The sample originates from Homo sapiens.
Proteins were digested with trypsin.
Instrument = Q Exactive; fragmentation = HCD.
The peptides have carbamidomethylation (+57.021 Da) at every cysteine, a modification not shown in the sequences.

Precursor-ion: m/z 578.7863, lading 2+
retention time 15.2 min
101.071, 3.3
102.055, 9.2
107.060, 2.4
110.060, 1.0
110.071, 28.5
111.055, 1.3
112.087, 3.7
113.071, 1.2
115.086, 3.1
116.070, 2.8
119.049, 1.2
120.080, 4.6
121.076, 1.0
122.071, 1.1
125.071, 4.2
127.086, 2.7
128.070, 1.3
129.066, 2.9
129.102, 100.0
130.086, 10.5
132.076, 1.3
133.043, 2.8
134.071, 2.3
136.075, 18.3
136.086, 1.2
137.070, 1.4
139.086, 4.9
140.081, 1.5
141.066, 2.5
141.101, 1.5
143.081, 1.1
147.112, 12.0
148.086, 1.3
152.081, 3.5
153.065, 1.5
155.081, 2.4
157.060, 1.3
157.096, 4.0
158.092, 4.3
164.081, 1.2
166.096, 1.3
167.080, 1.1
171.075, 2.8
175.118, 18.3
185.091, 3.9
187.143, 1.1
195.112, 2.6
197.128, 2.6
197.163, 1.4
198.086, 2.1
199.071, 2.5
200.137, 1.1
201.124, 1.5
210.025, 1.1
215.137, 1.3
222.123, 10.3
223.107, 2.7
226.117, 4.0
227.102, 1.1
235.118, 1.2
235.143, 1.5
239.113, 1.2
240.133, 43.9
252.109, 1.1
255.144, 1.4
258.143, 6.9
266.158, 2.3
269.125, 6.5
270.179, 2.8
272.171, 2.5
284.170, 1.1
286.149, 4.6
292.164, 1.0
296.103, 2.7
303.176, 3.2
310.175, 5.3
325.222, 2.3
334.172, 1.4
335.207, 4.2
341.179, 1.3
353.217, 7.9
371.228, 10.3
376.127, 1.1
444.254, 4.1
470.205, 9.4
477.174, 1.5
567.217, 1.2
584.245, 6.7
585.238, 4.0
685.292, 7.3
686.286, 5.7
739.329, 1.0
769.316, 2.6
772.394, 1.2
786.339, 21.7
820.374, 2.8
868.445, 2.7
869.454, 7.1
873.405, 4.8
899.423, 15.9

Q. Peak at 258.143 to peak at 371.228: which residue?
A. The separation is 113.085, consistent with leucine or isoleucine (L/I) at residue mass 113.084.

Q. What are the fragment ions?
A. [(147.112, "y1"), (310.175, "y2"), (470.205, "y3"), (584.245, "y4"), (685.292, "y5"), (786.339, "y6"), (899.423, "y7"), (258.143, "b2"), (371.228, "b3"), (129.102, "y1-H2O"), (130.086, "y1-NH3"), (292.164, "y2-H2O"), (567.217, "y4-NH3"), (769.316, "y6-NH3"), (240.133, "b2-H2O"), (353.217, "b3-H2O"), (102.055, "a1"), (376.127, "internal TNC"), (477.174, "internal TTNC"), (133.043, "imm C(cam)"), (136.075, "imm Y")]

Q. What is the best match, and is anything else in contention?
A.
  EKITTNCYK, 99%